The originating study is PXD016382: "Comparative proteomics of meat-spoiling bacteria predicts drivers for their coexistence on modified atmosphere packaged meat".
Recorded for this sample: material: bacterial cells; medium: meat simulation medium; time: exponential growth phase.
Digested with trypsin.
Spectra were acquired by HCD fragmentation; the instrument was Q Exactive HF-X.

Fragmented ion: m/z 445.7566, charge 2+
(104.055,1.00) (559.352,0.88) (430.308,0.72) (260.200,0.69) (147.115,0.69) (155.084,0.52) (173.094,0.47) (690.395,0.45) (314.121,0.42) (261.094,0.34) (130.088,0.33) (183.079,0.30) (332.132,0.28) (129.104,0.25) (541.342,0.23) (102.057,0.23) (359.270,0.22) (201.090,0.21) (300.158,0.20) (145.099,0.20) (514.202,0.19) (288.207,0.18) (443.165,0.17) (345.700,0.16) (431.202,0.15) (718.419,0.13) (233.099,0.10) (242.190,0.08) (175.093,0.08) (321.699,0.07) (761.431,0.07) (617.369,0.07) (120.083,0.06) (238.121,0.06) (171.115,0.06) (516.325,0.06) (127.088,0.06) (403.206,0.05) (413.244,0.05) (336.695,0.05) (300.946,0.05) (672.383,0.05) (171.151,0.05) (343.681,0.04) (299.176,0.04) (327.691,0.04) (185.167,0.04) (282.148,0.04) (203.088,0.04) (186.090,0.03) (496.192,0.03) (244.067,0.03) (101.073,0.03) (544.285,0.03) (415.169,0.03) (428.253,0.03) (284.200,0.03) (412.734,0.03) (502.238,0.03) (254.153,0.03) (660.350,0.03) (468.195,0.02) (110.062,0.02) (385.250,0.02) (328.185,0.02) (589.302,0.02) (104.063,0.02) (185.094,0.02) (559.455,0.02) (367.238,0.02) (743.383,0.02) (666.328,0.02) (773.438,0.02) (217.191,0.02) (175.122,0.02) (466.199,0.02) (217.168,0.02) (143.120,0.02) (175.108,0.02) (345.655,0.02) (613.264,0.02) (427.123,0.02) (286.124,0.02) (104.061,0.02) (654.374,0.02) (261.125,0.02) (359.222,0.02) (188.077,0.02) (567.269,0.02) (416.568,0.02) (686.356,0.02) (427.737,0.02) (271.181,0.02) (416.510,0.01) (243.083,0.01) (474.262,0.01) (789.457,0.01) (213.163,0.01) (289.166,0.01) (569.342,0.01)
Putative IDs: {"TATTLDLR": 0.90}
Theoretical neutral mass: 889.4869 Da
Intensity explained: 14%
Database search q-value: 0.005
Measured neutral mass: 889.499 Da
Residues whose order the peaks leave open: L5-D6
What each peak is: 145.099 = a2, 155.084 = b2-18, 173.094 = b2, 175.122 = y1, 271.181 = y2-17, 288.207 = y2, 516.325 = y4, 617.369 = y5, 718.419 = y6, 789.457 = y7